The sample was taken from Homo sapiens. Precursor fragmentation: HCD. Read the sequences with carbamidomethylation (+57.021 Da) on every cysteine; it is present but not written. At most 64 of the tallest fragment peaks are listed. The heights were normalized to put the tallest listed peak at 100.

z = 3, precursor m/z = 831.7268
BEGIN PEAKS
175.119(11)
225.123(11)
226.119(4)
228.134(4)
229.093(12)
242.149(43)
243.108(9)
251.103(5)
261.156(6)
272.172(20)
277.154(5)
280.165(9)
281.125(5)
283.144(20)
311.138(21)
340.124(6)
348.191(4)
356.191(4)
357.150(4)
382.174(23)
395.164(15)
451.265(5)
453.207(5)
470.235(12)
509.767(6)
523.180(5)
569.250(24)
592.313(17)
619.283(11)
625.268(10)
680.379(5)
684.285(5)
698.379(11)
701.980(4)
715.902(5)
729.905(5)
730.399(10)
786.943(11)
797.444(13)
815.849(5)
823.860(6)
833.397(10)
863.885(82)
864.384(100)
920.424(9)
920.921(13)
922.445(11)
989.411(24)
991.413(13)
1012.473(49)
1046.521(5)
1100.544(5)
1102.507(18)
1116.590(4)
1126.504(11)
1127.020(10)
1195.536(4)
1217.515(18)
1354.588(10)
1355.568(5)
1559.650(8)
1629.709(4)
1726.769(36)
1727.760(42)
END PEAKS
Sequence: IQNNPSIPAGFHDLGFTDFSCR - secure
Elemental formula: C110H161N31O34S | Calculated mass: 2492.1543 Da | Measured neutral mass: 2492.159 Da
Annotated peaks: y15++ M+1 (864.384); y15++ (863.885); y18++ (1012.473); b2+ (242.149); y15+ M+1 (1727.760); y15+ (1726.769); y4+ (569.250); y8+ (989.411); y9+ (1102.507); y10+ (1217.515); y16++ M+1 (920.921); b4+ (470.235); internal-NN (229.093); y1+ (175.119); y20++ (1126.504); b2-NH3+ (225.123); y11+ (1354.588); internal-PAGFHD (625.268); internal-QN (243.108); y16++ (920.424); y5+ (684.285); b4-NH3+ (453.207); b3+ (356.191); y14+ (1629.709); internal-PAG (226.119); internal-QNN (357.150)